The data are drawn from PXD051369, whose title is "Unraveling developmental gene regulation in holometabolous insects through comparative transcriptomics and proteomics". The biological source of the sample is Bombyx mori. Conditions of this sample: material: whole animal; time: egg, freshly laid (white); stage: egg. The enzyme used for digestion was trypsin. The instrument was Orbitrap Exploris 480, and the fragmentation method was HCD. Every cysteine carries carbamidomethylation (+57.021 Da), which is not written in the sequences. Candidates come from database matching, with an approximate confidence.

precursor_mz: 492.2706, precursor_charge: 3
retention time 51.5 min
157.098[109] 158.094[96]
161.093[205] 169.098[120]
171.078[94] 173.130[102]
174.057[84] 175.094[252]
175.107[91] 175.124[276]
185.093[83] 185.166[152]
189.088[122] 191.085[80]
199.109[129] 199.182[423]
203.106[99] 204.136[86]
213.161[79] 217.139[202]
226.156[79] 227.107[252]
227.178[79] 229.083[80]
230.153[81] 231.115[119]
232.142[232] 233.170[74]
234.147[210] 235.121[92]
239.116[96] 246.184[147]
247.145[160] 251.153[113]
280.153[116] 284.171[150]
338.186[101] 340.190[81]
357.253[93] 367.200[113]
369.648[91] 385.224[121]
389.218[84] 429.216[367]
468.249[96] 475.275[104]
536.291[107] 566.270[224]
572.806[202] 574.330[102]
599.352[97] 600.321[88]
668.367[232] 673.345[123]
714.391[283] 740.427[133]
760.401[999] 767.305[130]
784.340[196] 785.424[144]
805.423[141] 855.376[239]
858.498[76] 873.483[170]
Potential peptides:
1. TTKPEIHSLSFSK	85%
Formula: C66H107N17O21; Calculated monoisotopic mass: 1473.7827 Da; Share of listed intensity explained: 13%; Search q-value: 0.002; Neutral mass: 1473.790 Da
Fragment annotation:
y6: 668.367
y2: 234.147
y10 2+: 572.806
y7: 805.423
b3-H2O 2+: 157.098
b2: 203.106
y4: 468.249
a2: 175.107
b2-H2O: 185.093